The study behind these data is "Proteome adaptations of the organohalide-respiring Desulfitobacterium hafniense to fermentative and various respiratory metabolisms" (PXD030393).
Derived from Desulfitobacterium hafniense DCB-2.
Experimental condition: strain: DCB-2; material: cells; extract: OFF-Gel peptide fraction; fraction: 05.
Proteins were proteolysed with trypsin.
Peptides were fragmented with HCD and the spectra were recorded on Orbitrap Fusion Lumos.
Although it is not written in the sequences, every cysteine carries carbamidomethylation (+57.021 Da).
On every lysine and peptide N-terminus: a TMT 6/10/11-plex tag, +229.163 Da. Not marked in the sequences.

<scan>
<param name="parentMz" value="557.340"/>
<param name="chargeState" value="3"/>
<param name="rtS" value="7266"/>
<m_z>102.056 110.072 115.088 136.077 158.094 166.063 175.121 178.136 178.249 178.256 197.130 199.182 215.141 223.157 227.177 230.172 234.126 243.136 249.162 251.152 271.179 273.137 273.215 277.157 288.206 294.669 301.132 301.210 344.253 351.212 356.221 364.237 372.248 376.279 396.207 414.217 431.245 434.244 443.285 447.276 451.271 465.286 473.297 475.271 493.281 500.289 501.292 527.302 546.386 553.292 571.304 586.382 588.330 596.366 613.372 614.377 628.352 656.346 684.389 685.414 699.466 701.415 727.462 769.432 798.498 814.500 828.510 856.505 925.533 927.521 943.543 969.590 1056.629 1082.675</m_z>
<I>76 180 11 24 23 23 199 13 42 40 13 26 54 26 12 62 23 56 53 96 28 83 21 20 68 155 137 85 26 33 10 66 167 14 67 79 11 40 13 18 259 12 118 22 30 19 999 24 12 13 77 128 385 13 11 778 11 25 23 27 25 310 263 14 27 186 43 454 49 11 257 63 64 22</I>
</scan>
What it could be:
1) AAEIIEILHYLR [very high, 99%]
Molecular formula: C75[13C]4H129N18[15N]O20
Calculated mass: 1668.9766 Da
Bonds covered: 11 of 11
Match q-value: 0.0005
From protein: CO-methylating acetyl-CoA synthase (Dhaf_2797, B8FXA2)
Protein positions: 109-120
Termini: one end was not made by the enzyme
Order not shown by the fragments: none
Ion assignments:
- y1, 175.121
- y2, 288.206
- y3, 451.271
- y4, 588.330
- y4(2+), 294.669
- y5, 701.415
- y5(2+), 351.212
- y6, 814.500
- y7, 943.543
- y8, 1056.629
- b1, 301.210
- b2, 372.248
- b3, 501.292
- b4, 614.377
- b5, 727.462
- b6, 856.505
- b7, 969.590
- b8, 1082.675
- y1-17, 158.094
- y2-17, 271.179
- y3-17, 434.244
- y4-17, 571.304
- y5-17, 684.389
- y7-18, 925.533
- b4-18, 596.366
- a1, 273.215
- a2, 344.253
- a3, 473.297
- a4, 586.382
- a5, 699.466
- a6, 828.510
- internal II-28, 199.182
- internal EI-28, 215.141
- internal LH-28, 223.157
- internal II, 227.177
- internal EI, 243.136
- internal YL-28, 249.162
- internal LH, 251.152
- internal HY-28, 273.137
- internal YL, 277.157
- internal HY, 301.132
- internal EII, 356.221
- internal ILH, 364.237
- internal LHY, 414.217
- internal EILH, 493.281
- internal ILHY, 527.302
- immonium E, 102.056
- immonium H, 110.072
- immonium Y, 136.077
- cleaved tag, 230.172